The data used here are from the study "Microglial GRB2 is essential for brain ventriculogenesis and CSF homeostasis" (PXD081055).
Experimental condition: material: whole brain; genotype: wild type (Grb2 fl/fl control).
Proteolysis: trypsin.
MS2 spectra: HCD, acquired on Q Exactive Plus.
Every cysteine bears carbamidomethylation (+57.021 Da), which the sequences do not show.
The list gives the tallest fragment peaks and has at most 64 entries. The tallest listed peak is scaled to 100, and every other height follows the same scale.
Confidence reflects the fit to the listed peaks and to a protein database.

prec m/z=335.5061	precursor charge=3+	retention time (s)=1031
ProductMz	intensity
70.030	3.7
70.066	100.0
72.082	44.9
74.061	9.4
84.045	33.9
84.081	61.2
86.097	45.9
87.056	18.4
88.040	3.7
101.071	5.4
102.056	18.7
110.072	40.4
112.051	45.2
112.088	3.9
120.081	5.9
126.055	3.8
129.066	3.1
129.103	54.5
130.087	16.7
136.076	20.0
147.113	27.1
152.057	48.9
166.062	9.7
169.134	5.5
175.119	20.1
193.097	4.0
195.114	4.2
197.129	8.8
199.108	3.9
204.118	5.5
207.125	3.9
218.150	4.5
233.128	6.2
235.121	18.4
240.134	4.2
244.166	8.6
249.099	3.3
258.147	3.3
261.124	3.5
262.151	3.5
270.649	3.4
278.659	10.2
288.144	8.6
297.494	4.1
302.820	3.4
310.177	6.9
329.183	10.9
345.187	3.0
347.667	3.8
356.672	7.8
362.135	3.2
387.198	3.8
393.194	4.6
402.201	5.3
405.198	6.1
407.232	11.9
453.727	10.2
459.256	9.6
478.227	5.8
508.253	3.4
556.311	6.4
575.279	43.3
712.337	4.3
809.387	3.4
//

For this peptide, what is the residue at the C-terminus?
Lysine, i.e. K.

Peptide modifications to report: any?
No modification to report.

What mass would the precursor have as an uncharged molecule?
That works out to 1003.496 Da: (m/z − 1.00728) × 3.

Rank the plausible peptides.
NPEKEPYK, strong

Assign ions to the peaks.
70.066 Imm-P, 84.081 Imm-K-NH3, 129.103 y1-H2O+, 84.045 Imm-E-H2O, 147.113 y1+, 136.076 Imm-Y, 102.056 Imm-E, 87.056 a1+, 235.121 b4++, 130.087 y1-NH3+, 407.232 y3+, 74.061 y1++, 310.177 y2+, 204.118 y3++, 297.494 y7+++
Probable co-eluting peptide: VPPHPSSER, charge 3, m/z 335.84; its peaks: 175.119 y1+, 197.129 b2+, 478.227 y4+, 575.279 y5+, 712.337 y6+, 809.387 y7+